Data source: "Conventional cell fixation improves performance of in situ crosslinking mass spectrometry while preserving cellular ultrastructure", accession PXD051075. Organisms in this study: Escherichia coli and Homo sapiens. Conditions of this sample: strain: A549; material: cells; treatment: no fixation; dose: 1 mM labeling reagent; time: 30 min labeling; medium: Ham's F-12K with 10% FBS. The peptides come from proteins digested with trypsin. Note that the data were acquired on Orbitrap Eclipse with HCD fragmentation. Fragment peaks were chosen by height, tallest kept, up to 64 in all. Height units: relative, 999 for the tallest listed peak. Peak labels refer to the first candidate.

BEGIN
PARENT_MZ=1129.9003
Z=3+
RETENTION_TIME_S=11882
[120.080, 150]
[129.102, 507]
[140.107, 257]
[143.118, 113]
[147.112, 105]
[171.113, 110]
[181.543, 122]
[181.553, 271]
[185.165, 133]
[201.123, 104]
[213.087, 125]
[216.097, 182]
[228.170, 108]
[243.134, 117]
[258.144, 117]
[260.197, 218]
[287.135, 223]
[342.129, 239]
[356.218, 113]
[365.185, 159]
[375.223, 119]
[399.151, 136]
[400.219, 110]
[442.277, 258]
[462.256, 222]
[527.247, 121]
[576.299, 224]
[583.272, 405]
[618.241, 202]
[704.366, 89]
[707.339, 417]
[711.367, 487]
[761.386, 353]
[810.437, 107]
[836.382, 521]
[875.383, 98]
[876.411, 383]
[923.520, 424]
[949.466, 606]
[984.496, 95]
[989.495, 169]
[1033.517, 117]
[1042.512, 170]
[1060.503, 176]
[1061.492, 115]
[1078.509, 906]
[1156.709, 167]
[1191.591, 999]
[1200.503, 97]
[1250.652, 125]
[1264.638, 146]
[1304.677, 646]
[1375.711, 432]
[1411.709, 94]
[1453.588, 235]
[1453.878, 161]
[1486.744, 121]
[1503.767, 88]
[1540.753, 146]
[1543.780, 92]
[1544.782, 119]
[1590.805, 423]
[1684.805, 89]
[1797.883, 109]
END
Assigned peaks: immonium F at 120.080, y1-H2O at 129.102, int(GI-CO) at 143.118, y1 at 147.112, int(GI) at 171.113, a2 at 185.165, int(IS) at 201.123, int(PD) at 213.087, int(SQ) at 216.097, int(LE) at 243.134, int(EK) at 258.144, y2 at 260.197, int(SQA) at 287.135, int(PDE) at 342.129, int(LLE) at 356.218, y3 at 375.223, int(ISQA) at 400.219, y4 at 462.256, y5 at 576.299, int(PDEFE) at 618.241, y6 at 707.339, y7 at 836.382, b8 at 923.520, y8 at 949.466, b19-H2O++ at 1033.517, b19++ at 1042.512, y9-H2O at 1060.503, y9-NH3 at 1061.492, y9 at 1078.509, y10 at 1191.591, b11 at 1264.638, y11 at 1304.677, y12 at 1375.711, b12 at 1411.709, y13-NH3 at 1486.744, y13 at 1503.767, b13 at 1540.753, y14 at 1590.805, b15 at 1684.805, b16 at 1797.883
Peptide call: IVK(cam)PNGEKPDEFESGISQALLELEMNSDLK (prob. 40%); IVKPNGEK(cam)PDEFESGISQALLELEMNSDLK (prob. 40%)
The doubt is over which residue is modified.
Measured neutral mass: 3386.679 Da